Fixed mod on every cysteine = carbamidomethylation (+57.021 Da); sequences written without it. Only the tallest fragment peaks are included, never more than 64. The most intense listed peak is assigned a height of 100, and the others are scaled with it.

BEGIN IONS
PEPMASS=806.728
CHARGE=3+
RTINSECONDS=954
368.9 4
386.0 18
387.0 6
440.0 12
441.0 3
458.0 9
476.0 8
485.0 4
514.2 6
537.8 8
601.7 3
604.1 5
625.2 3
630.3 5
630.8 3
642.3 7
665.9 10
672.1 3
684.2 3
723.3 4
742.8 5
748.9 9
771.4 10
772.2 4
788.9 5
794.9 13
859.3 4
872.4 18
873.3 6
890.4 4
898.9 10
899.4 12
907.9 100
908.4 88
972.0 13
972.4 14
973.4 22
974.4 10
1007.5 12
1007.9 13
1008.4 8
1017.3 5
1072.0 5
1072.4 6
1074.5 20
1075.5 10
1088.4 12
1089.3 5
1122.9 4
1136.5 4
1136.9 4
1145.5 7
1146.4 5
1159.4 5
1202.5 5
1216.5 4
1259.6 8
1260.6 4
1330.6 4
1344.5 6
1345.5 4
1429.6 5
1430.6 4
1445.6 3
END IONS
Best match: SSTEAKPGSQDAGGATTTEQKPAAK, secure
Theoretical neutral mass: 2417.1670 Da
Share of listed intensity explained: 62%
Cleavages seen: 16 of 24
Order not shown by the fragments: G8-D11, K21-A24
Annotated peaks:
  907.9 y19^2+
  973.4 y9 or b10
  1074.5 y10
  386.0 y4 or y7^2+
  872.4 y8
  972.4 y20^2+
  1007.5 y21^2+
  1088.4 b11
  1075.5 y10 13C
  665.9 y14^2+
  898.9 y19-H2O^2+
  771.4 y7
  458.0 b5-H2O
  748.9 y23^3+
  537.8 y10^2+
  476.0 b5
  1259.6 y13
  1145.5 y11
  642.3 y6
  514.2 y5
  1344.5 b15
  873.3 y8 13C
  1072.0 y22^2+
  1146.4 y11 13C
  604.1 b6
  1159.4 b12
  1202.5 y12
  1089.3 b11 13C
  630.3 y13^2+
  1216.5 b13
  1136.5 b24^2+
  1260.6 y13 13C
  1330.6 y14
  859.3 y18^2+
  772.2 y7 13C
  1345.5 b15 13C
  601.7 y12^2+
  684.2 b7-NH3

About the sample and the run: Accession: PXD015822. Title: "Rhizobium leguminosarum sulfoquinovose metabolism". The biological material was derived from Rhizobium cf. leguminosarum. Recorded for this sample: material: whole cell lysate; treatment: sulfoquinovose. Proteolysis: trypsin. Fragmentation was carried out by CID, with LTQ Orbitrap Elite as the instrument. Fragments were measured at unit resolution, so match them within 0.5 m/z.